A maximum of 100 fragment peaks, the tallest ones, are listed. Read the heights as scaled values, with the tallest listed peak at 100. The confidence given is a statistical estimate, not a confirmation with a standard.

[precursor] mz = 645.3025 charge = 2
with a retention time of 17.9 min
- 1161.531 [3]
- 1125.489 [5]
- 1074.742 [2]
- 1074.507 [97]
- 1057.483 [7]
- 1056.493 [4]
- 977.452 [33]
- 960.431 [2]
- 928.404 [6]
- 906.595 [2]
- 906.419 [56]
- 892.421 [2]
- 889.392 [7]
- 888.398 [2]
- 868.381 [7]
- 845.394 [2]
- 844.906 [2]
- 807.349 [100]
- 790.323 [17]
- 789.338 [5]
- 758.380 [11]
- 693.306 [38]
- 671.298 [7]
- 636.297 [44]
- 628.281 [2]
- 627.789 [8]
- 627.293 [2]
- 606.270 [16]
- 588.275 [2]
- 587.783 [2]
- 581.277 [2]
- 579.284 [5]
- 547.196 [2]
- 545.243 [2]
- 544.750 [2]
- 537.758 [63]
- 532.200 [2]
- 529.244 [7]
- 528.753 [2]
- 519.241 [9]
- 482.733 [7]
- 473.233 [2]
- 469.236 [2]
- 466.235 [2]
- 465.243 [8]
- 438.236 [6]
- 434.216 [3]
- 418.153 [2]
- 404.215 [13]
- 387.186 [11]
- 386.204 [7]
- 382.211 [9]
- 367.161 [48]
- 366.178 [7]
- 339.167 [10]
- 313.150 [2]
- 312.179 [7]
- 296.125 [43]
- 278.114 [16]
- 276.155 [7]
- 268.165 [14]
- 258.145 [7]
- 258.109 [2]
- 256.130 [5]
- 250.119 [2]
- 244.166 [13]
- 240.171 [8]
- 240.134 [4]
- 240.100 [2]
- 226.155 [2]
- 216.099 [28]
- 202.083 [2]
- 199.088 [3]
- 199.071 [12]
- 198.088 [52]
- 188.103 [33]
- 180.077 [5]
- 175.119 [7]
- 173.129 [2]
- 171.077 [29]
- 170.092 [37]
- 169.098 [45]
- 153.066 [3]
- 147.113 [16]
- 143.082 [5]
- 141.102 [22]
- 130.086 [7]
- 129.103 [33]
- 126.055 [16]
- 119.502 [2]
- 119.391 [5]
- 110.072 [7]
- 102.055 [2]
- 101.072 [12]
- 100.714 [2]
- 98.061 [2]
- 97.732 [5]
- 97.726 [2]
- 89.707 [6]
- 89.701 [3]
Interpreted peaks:
147.11  y1 +K
276.16  y2 +E
404.22  y3 +Q
519.24  y4 +D
606.27  y5 +S
693.31  y6 +S
807.35  y7 +N
906.42  y8 +V
977.45  y9 +A
1074.51  y10 +P
537.76  y10^2
1161.53  y11 +S
581.28  y11^2
216.10  b2 +QS
313.15  b3 +P
129.10  y1-18
130.09  y1-17
258.15  y2-18
386.20  y3-18
387.19  y3-17
789.34  y7-18
790.32  y7-17
889.39  y8-17
960.43  y9-17
1056.49  y10-18
1057.48  y10-17
528.75  y10-18^2
529.24  y10-17^2
198.09  b2-18
199.07  b2-17
296.13  b3-17
366.18  b4-18
367.16  b4-17
465.24  b5-18
466.24  b5-17
579.28  b6-18
868.38  b9-18
1125.49  b11-18
101.07  a1
188.10  a2
636.30  parent-18^2
141.10  int(PA-28)
169.10  int(PA)
202.08  int(NS)
240.10  int(QE-18)
256.13  int(SPA)
258.11  int(QE)
268.17  int(PAV)
382.21  int(PAVN)
102.06  Imm-E
199.09  b2-18 iso1
Plausible peptides: {"QSPAVNSSDQEK": "99%"}
Modifications: none
Chemical formula: C51H84N16O23
Calculated monoisotopic mass: 1288.5895 Da
Matched intensity: 78%
Source protein: RAB11-binding protein RELCH (Relch, Q148V7)
Observed mass: 1288.590 Da

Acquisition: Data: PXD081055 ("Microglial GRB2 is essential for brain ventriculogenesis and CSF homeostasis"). The specimen is from Mus musculus. The study asks how loss of the adaptor protein GRB2 in microglia affects brain development and cerebrospinal fluid homeostasis. Whole brains from control (Grb2 fl/fl) mice and hydrocephalic mice with microglia-specific Grb2 deletion (Cx3cr1-Cre Grb2 fl/fl) were compared by label-free proteomics. Sample conditions: material: whole brain; genotype: microglia-specific Grb2 knockout (Cx3cr1-Cre Grb2 fl/fl); health: hydrocephalus. Proteolysis was carried out with trypsin. Fragmentation was carried out by HCD, with Q Exactive Plus as the instrument.